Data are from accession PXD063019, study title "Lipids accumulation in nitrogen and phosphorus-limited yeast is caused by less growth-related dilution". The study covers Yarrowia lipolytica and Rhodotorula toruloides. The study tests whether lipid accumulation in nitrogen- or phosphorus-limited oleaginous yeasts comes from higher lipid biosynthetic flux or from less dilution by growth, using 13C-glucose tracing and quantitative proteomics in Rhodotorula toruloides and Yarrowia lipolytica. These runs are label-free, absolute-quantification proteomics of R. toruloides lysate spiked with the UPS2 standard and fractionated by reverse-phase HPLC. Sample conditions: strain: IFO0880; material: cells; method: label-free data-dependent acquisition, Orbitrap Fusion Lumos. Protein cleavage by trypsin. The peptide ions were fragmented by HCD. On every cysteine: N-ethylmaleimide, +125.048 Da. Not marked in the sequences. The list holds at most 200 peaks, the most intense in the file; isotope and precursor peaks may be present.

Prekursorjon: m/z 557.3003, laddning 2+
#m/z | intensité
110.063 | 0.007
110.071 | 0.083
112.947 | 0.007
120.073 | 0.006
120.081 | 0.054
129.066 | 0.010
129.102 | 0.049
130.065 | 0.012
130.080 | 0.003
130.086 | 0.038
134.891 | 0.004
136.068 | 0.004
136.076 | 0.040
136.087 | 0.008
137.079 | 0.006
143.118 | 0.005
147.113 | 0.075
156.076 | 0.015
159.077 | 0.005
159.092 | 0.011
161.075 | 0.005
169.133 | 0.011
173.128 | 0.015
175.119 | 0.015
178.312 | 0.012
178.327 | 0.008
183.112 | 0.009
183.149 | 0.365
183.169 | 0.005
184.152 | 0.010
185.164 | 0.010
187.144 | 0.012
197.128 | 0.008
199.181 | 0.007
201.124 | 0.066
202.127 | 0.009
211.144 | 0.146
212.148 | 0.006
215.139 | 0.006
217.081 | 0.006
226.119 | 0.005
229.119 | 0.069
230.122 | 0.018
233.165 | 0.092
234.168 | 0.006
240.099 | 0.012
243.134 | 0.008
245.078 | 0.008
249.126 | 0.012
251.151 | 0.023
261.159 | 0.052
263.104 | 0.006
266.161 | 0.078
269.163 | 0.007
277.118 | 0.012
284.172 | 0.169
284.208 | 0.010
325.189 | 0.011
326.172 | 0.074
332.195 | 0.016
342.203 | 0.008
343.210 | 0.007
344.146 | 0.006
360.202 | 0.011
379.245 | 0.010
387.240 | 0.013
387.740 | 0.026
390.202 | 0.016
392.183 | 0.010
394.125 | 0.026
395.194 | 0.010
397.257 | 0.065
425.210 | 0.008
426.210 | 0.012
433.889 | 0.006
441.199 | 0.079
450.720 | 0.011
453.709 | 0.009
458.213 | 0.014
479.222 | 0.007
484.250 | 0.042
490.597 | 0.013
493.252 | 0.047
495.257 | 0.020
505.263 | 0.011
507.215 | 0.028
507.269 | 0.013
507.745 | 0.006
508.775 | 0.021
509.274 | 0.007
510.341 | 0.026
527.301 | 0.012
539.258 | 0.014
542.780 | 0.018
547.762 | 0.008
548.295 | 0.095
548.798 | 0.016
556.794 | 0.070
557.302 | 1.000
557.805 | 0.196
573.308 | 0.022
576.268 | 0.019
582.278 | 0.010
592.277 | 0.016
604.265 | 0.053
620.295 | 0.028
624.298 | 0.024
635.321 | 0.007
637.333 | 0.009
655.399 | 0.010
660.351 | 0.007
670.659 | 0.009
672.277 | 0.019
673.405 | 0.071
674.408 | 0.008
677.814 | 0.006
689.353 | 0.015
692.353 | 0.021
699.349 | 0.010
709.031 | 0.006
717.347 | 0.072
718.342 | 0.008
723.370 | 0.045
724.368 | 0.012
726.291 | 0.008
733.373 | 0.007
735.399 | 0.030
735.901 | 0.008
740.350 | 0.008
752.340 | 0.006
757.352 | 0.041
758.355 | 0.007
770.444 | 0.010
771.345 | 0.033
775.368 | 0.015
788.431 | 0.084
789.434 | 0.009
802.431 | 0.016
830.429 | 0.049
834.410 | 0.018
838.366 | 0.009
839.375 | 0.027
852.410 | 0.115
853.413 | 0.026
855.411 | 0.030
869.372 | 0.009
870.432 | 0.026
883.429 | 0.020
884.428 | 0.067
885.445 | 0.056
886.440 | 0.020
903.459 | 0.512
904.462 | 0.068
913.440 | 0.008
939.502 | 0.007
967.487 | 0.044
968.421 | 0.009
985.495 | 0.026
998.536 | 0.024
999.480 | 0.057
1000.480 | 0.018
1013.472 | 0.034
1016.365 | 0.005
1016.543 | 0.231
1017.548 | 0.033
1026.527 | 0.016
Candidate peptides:
* PLDDYIIHK | confident, 99%
Precursor mass error: -0.5 ppm
Matched intensity: 69%
Cleavages seen: 8 of 8
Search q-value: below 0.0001
Measured neutral mass: 1112.586 Da
Peaks accounted for: 147.113 = y1, 284.172 = y2, 397.257 = y3, 510.341 = y4, 673.405 = y5, 788.431 = y6, 903.459 = y7, 1016.543 = y8, 508.775 = y8++, 211.144 = b2, 326.172 = b3, 441.199 = b4, 604.265 = b5, 717.347 = b6, 830.429 = b7, 967.487 = b8, 484.250 = b8++, 129.102 = y1-H2O, 130.086 = y1-NH3, 266.161 = y2-H2O, 379.245 = y3-H2O, 885.445 = y7-H2O, 998.536 = y8-H2O, 183.149 = a2, 576.268 = a5, 689.353 = a6, 802.431 = a7, 939.502 = a8, 548.295 = precursor-H2O++, 557.302 = precursor++, 201.124 = int(LD-CO), 229.119 = int(LD), 251.151 = int(IH), 344.146 = int(LDD), 392.183 = int(DYI), 394.125 = int(DDY), 505.263 = int(DYII), 527.301 = int(YIIH), 110.071 = imm. H, 136.076 = imm. Y, 137.079 = imm. Y isotope, 184.152 = a2 isotope, 202.127 = int(LD-CO) isotope, 212.148 = b2 isotope, 230.122 = int(LD) isotope, 509.274 = y8++ isotope, 548.798 = precursor-H2O++ isotope, 557.805 = precursor++ isotope, 674.408 = y5 isotope, 789.434 = y6 isotope, 904.462 = y7 isotope, 1017.548 = y8 isotope